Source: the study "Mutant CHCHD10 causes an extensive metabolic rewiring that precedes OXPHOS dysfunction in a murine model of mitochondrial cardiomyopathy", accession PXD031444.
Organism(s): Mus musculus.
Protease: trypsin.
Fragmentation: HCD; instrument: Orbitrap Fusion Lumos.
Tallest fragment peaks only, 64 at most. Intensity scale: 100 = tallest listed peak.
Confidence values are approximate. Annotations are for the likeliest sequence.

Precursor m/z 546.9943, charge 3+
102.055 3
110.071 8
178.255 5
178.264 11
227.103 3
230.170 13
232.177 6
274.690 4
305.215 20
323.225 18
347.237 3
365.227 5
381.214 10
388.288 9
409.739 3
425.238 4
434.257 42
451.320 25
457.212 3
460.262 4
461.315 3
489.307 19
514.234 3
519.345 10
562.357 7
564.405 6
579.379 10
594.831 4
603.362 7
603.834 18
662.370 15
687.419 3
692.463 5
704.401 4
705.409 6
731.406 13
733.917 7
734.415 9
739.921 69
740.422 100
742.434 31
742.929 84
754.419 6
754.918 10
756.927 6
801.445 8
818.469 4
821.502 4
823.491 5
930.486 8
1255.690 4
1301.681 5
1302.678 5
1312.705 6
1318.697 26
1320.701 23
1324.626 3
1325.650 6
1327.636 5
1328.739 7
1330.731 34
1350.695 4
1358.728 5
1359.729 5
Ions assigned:
ion	m/z
y1+	451.320
y2+	579.379
y3+	692.463
y4+	821.502
y5++	489.307
y7++	603.362
b1+	434.257
b3+	662.370
b4+	818.469
b4++	409.739
b7++	594.831
y2-NH3+	562.357
b4-NH3+	801.445
b5-NH3+	930.486
a2+	519.345
imm E	102.055
intact tag	305.215
Leading candidate: [TMTpro]-EIDRELQK[TMTpro] (99%)
Modified residues: a TMTpro tag on the N-terminus and a TMTpro tag on K8
Calculated monoisotopic mass: 1637.9598 Da
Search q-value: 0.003
Protein: Dystrophin (Dmd, P11531)
Residues: 1916-1923
Species: Mus musculus
Observed mass: 1637.961 Da